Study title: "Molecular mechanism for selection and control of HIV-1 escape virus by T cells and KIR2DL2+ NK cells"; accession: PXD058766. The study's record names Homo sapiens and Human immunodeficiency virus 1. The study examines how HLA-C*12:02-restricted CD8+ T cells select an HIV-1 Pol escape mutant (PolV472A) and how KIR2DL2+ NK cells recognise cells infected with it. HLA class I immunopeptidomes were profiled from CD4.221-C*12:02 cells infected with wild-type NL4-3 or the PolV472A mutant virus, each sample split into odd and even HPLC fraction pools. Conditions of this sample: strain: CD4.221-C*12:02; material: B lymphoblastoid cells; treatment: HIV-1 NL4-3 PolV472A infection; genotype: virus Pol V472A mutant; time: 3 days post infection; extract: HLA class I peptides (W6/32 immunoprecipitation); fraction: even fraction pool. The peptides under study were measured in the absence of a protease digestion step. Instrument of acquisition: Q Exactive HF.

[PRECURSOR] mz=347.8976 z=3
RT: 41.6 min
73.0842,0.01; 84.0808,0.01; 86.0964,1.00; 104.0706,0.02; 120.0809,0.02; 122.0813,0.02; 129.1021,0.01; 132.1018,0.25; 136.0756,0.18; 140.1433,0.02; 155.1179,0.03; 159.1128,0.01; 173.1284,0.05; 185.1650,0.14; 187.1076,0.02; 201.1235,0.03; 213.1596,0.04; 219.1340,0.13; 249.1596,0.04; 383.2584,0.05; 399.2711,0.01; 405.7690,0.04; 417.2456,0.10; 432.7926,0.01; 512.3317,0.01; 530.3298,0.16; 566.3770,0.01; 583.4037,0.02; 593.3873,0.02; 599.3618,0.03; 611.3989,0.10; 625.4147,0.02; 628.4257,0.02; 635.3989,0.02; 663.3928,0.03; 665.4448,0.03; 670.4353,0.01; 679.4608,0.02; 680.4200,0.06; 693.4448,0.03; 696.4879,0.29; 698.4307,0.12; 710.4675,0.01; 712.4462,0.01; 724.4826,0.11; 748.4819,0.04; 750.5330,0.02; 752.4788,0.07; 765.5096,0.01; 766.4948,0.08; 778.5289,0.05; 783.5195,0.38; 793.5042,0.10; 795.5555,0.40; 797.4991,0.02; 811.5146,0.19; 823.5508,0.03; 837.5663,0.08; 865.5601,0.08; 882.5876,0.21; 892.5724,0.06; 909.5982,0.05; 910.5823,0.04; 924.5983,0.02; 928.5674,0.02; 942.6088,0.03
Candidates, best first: {"VIRKNIVSL": "99%"}
PTMs: none
Elemental formula: C47H88N14O12
Calculated mass: 1040.6706 Da
Precursor error: +0.3 ppm
Cleavages seen: 6 of 8
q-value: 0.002
Protein's organism: Homo sapiens
Neutral mass: 1040.671 Da
Residues the ladder does not order: R3-N5
Matched peaks: imm K-NH3 = 84.0808 | imm L/I = 86.0964 | y(1) = 132.1018 | int VS-CO = 159.1128 | a(2) = 185.1650 | int VS = 187.1076 | y(2)-H2O = 201.1235 | b(2) = 213.1596 | y(2) = 219.1340 | int IRKN = 512.3317 | a(5) = 583.4037 | b(5)-H2O = 593.3873 | b(5) = 611.3989 | a(6) = 696.4879 | b(6) = 724.4826 | a(7) = 795.5555 | y(7)-H2O = 811.5146 | b(7) = 823.5508 | a(8) = 882.5876 | b(8)-H2O = 892.5724 | b(8) = 910.5823 | y(8)-H2O = 924.5983 | y(8) = 942.6088